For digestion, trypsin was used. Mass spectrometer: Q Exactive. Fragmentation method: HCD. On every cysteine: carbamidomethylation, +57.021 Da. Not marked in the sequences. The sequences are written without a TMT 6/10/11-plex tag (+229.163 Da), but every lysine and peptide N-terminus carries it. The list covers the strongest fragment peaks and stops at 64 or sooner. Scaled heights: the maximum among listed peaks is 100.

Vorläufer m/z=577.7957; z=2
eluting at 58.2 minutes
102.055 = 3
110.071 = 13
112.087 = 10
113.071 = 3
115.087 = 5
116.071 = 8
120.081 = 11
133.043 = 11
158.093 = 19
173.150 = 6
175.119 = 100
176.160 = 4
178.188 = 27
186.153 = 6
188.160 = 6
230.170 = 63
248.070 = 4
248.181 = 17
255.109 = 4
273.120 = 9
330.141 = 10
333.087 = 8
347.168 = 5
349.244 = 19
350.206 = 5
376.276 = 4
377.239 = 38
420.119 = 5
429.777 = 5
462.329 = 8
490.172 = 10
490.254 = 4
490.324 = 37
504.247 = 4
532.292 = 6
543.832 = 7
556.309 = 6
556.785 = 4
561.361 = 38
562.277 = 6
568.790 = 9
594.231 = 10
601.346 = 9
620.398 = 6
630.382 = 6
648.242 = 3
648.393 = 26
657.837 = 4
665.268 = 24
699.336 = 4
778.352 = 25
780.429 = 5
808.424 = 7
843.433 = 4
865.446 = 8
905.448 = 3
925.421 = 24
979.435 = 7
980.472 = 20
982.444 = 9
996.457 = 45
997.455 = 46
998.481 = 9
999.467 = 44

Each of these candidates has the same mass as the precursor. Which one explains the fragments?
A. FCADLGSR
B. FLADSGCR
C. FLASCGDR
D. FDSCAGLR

Candidate C.

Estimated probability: 99%
Ion assignments: 175.119 is y1 +R, 347.168 is y3 +GD, 594.231 is y5 +SC, 665.268 is y6 +A, 778.352 is y7 +L, 377.239 is b1 +F, 490.324 is b2 +L, 561.361 is b3 +A, 648.393 is b4 +S, 808.424 is b5 +C, 865.446 is b6 +G, 980.472 is b7 +D, 158.093 is y1-NH3, 273.120 is y2-NH3, 330.141 is y3-NH3, 490.172 is y4-NH3, 648.242 is y6-NH3, 630.382 is b4-H2O, 349.244 is a1, 462.329 is a2, 620.398 is a4, 780.429 is a5, 568.790 is prec-H2O^2+, 248.070 is internal SC, 333.087 is internal CGD, 420.119 is internal SCGD, 112.087 is R-NH3 immonium, 120.081 is F immonium, 133.043 is C(cam) immonium, 230.170 is tag ion